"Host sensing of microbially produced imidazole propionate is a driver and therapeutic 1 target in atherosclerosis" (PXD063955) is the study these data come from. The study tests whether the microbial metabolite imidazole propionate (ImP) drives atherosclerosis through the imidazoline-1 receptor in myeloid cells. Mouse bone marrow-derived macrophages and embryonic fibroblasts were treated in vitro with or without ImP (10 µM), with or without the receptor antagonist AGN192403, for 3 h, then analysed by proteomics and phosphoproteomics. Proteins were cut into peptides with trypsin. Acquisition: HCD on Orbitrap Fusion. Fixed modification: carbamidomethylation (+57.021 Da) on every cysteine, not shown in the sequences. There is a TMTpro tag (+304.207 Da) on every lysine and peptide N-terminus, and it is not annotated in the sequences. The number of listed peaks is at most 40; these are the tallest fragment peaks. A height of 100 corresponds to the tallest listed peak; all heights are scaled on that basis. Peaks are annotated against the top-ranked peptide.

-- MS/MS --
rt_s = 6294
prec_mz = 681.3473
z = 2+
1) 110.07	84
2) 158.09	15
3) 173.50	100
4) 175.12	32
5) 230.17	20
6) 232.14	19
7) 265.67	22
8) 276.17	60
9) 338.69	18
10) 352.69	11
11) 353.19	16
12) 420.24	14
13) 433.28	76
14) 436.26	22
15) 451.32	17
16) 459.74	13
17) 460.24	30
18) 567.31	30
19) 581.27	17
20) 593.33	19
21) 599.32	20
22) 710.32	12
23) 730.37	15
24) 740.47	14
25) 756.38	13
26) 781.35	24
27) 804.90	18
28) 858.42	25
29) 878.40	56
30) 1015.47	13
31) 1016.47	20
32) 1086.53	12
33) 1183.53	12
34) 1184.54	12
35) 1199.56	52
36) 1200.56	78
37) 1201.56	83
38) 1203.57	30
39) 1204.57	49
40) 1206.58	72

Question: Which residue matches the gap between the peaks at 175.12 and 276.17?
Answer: The interval measures 101.05 and matches threonine (T), residue mass 101.05.

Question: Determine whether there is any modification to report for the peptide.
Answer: No modifications to list.

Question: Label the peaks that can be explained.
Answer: 175.12 = y1 +R, 276.17 = y2 +T, 436.26 = b1 +M, 599.32 = b2 +Y, 730.37 = b3 +M, 858.42 = b4 +Q, 1086.53 = b6 +VE, 158.09 = y1-17

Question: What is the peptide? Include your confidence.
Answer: MYMQVETR
ID confidence: confident
Probably mixed in: QPPLLGDHPAEYGEGR, 3+, precursor 680.68. Ions: 232.14 = y2, 581.27 = y5, 710.32 = y6, 740.47 = b4, 781.35 = y7, 878.40 = y8, 1015.47 = y9